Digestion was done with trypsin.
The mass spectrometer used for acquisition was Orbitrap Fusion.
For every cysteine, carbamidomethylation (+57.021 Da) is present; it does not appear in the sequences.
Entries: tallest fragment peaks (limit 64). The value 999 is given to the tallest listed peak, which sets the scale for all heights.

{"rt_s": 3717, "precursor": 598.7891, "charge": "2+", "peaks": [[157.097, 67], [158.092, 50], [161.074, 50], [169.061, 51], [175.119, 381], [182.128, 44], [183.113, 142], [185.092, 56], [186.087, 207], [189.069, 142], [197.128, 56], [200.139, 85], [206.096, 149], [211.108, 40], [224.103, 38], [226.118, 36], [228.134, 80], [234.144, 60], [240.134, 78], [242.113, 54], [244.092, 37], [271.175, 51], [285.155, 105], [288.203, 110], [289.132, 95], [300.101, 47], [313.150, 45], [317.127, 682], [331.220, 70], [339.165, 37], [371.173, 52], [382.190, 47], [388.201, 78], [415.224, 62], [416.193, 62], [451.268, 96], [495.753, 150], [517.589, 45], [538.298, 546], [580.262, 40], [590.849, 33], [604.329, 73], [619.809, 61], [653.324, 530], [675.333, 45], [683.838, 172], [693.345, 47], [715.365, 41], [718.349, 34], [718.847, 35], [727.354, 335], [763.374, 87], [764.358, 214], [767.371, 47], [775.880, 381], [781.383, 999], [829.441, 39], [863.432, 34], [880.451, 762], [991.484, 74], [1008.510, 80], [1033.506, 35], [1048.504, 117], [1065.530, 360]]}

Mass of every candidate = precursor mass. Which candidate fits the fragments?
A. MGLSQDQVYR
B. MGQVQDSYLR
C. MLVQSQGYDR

Chosen: B (MGQVQDSYLR). b and y ions with a match: 4 for A, 12 for B and 2 for C.

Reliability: 99%
Peak annotations:
175.12 → y1
288.20 → y2
451.27 → y3
538.30 → y4
653.32 → y5
781.38 → y6
880.45 → y7
1008.51 → y8
1065.53 → y9
189.07 → b2
317.13 → b3
416.19 → b4
158.09 → y1-NH3
271.18 → y2-NH3
763.37 → y6-H2O
764.36 → y6-NH3
382.19 → y6-H2O²⁺
863.43 → y7-NH3
991.48 → y8-NH3
495.75 → y8-H2O²⁺
1048.50 → y9-NH3
300.10 → b3-NH3
161.07 → a2
289.13 → a3
388.20 → a4
186.09 → internal-GQ
200.14 → internal-QV-CO
228.13 → internal-QV
244.09 → internal-QD
285.16 → internal-GQV